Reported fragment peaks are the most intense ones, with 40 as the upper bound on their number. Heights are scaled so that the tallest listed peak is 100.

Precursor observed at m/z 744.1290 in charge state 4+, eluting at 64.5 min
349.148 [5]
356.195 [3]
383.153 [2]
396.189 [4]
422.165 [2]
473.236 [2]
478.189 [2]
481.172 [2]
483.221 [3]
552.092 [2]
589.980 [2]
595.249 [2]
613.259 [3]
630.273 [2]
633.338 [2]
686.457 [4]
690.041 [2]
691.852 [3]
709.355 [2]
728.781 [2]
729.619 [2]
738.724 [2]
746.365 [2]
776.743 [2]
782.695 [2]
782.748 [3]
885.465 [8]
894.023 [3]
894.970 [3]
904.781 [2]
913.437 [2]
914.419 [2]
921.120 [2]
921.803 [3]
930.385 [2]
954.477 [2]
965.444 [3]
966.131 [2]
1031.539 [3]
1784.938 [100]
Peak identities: y6 (686.457) | y16 (1784.938) | y17³⁺ +I (633.338) | b9 (913.437) | b5-NH3 (483.221) | internal NAY (349.148) | internal NLQ (356.195)
Best hit: LTNGNEVNAYIPGEGHNLQEHSIVLVR (tentative)
Observed mass: 2972.487 Da

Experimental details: Organism of origin: Flavobacterium johnsoniae. Sample conditions: medium: CYE medium. The protein sample was treated with trypsin for digestion. The instrument in this experiment was timsTOF Pro.